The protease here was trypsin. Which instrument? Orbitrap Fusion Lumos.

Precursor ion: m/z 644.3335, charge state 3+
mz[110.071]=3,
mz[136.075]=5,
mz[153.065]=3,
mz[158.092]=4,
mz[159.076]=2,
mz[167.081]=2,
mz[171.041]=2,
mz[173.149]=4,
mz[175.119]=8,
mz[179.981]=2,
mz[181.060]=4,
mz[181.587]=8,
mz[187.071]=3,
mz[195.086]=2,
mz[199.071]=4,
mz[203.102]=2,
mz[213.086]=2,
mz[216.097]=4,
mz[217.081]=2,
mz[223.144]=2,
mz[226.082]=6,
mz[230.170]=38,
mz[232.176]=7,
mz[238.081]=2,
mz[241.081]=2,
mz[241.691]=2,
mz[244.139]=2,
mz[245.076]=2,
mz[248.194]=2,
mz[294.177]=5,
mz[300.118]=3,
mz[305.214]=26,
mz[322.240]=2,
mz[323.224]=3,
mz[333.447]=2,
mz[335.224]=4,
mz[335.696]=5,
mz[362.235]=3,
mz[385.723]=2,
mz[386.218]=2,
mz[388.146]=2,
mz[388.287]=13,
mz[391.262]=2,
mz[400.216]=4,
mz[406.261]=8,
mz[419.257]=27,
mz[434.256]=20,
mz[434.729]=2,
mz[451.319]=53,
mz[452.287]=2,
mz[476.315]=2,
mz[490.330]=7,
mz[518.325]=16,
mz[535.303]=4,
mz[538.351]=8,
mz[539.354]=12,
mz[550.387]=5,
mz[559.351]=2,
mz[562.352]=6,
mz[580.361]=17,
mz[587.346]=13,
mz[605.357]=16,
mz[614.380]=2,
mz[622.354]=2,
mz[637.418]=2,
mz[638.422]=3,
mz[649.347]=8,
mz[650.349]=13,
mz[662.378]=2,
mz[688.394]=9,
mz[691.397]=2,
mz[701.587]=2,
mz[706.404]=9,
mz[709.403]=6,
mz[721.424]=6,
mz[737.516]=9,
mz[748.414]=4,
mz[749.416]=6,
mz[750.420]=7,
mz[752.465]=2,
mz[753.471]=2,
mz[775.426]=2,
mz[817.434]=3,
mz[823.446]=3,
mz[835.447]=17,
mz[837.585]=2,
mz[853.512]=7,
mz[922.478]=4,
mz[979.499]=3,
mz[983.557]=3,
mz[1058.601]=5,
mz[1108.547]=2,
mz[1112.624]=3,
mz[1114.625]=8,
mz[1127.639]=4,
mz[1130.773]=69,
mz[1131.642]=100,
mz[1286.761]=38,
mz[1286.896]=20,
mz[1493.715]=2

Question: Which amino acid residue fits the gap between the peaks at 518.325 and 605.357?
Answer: The step is 87.032; serine (S) has residue mass 87.032 and matches it.

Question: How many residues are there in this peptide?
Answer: The peptide is 12 residues long.

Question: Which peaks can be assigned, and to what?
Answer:
- 305.214: intact tag
- 388.146: int SGEN
- 391.262: a1
- 419.257: b1
- 451.319: y1
- 490.330: a2
- 518.325: b2
- 562.352: y2-H2O
- 580.361: y2
- 587.346: b3-H2O
- 605.357: b3
- 688.394: b4-H2O
- 691.397: y3-H2O
- 706.404: b4
- 709.403: y3
- 817.434: b5-H2O
- 823.446: y4
- 835.447: b5
- 922.478: b6
- 979.499: b7
- 1108.547: b8

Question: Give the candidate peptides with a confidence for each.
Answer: [+304.2071]-NVSTESGENEEK[+304.2071]
How sure: 0.99
Close rivals: none

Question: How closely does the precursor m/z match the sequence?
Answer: theoretical_mz=644.3332; error=+0.5 ppm.

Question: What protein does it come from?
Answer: C-Jun-amino-terminal kinase-interacting protein 4 (Spag9, Q58A65), residues 327 to 338.